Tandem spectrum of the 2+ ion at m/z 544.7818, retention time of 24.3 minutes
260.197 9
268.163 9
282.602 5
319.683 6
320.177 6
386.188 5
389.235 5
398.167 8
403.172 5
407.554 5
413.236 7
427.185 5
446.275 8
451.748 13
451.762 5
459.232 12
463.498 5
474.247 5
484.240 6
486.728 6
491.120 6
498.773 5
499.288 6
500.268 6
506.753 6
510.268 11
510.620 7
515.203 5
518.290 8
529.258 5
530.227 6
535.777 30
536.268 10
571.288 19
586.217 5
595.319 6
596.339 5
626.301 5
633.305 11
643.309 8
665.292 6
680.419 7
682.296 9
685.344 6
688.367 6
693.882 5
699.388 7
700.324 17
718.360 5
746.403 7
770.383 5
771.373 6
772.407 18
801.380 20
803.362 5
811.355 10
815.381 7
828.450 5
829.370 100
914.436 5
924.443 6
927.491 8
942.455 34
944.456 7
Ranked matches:
1) (+57.02)-ERLDEELK [75%]
2) E(+57.02)RLDEELK [10%]
The doubt is over which residue is modified.
Measured neutral mass: 1087.549 Da
Fragment annotation for the leading candidate: y2 +LK = 260.197 | y3 +E = 389.235 | y4 +E = 518.290 | y5 +D = 633.305 | y6 +L = 746.403 | y7^2 +R = 451.748 | b4 = 571.288 | b5 +E = 700.324 | b6 +E = 829.370 | b7 +L = 942.455 | y4-H2O = 500.268 | b6-H2O = 811.355 | b7-H2O = 924.443 | precursor-H2O^2 = 535.777 | precursor-NH3^2 = 536.268

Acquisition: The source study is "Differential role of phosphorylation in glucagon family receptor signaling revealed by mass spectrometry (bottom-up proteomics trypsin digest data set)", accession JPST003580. Species: Homo sapiens. Conditions of this sample: strain: FreeStyle 293-F; material: cells; treatment: GIP (1-42); dose: 1 µM; time: 10 min. Peptides were generated by digestion with trypsin.